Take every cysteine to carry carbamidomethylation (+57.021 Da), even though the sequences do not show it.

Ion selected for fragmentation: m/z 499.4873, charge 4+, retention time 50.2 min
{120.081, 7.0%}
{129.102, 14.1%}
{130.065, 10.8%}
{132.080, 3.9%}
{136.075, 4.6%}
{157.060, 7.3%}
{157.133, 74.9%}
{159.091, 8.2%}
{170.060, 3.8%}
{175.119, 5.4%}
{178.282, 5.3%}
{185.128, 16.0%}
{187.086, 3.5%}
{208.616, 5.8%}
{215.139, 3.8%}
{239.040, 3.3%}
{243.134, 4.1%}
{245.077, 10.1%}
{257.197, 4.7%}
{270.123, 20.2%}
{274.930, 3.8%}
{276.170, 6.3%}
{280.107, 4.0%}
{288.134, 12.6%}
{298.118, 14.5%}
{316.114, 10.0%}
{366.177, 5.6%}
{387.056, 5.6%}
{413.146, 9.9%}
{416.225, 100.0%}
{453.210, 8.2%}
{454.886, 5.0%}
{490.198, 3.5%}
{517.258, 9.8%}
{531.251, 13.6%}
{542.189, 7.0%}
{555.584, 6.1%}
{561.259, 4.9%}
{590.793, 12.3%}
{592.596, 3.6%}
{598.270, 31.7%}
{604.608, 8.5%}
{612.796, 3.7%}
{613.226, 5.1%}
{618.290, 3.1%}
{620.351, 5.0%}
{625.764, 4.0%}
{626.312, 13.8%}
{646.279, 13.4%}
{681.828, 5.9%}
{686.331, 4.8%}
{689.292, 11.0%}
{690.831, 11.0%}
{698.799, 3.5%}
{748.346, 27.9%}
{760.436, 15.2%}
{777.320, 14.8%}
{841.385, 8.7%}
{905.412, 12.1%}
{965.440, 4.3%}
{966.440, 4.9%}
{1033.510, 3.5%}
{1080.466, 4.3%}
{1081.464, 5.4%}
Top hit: AIEWDEAFKKMDDPSGR
Posterior probability: 0.99
Chemical formula: C87H131N23O29S | Calculated monoisotopic mass: 1993.9204 Da | Error: -0.1 ppm | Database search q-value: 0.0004 | Protein: Asparagine synthetase B [glutamine-hydrolyzing] (asnB, P22106) | Taxon: Escherichia coli | Observed mass: 1993.920 Da
Fragment annotation: 120.081 F immonium | 157.133 a2 | 159.091 W immonium | 175.119 y1 | 185.128 b2 | 208.616 y4++ | 215.139 internal-IE-CO | 243.134 internal-IE | 245.077 internal-DE | 257.197 internal-KK | 276.170 internal-FK | 316.114 internal-DEA | 416.225 y4 | 453.210 y8++ | 490.198 internal-KMDD | 517.258 y9++ | 531.251 y5 | 561.259 y14+++ | 590.793 y10++ | 626.312 y11++ | 646.279 y6 | 681.828 y12-H2O++ | 690.831 y12++ | 748.346 y13++ | 777.320 y7 | 841.385 y14++ | 905.412 y8 | 1033.510 y9

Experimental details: The sample originates from Escherichia coli. Escherichia coli K12 cells were grown with the photo-reactive amino acid photo-leucine and UV crosslinked in vivo; the membrane fraction was digested and crosslinked peptides enriched by strong cation exchange and size-exclusion chromatography. The crosslinks serve as distance restraints for AlphaLink, a modified AlphaFold2 that integrates experimental contacts into structure prediction. Digestion enzyme: trypsin. The measurements were made on Orbitrap Fusion Lumos.